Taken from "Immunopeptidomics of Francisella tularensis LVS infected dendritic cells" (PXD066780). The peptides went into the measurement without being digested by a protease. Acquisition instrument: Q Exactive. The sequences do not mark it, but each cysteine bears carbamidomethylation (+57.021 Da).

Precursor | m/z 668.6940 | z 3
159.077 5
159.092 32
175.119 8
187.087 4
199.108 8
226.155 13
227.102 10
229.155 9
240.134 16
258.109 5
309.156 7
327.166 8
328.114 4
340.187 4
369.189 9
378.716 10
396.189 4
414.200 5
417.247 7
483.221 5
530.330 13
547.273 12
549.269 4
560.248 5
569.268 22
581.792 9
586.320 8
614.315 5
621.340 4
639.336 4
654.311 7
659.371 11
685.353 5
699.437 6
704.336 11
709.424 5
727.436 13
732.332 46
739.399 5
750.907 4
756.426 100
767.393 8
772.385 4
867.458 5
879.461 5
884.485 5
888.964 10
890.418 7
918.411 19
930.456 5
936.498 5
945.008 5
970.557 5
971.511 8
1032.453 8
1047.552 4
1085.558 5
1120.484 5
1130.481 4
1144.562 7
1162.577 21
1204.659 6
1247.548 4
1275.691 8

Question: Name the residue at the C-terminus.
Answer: Proline, i.e. P.

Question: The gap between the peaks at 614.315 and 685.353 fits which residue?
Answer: They sit 71.038 apart, and that matches alanine (A) (residue mass 71.037).

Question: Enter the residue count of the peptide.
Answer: 19 residues long.

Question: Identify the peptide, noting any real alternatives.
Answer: [Gln->pyro-Glu]-QKSSSIASFKDPKISTSLP
Match confidence: 99%

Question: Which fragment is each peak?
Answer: 229.155 y2, 240.134 b2, 309.156 b3-H2O, 327.166 b3, 396.189 b4-H2O, 414.200 b4, 483.221 b5-H2O, 581.792 b11^2+, 586.320 a6, 614.315 b6, 685.353 b7, 727.436 y7-H2O, 750.907 b14^2+, 772.385 b8, 879.461 b17-H2O^2+, 936.498 b18-NH3^2+, 945.008 b18^2+, 1047.552 b10, 1144.562 b11-H2O, 1162.577 b11

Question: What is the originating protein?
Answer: Plastin-2 (Lcp1, Q61233, Mus musculus), residues 533 to 551.

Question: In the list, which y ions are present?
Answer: y2.

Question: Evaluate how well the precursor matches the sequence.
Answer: The theoretical m/z is 668.6931, which gives an error of +1.3 ppm.

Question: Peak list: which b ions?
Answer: b2, b3, b4, b6, b7, b8, b10, b11, b14 and b18.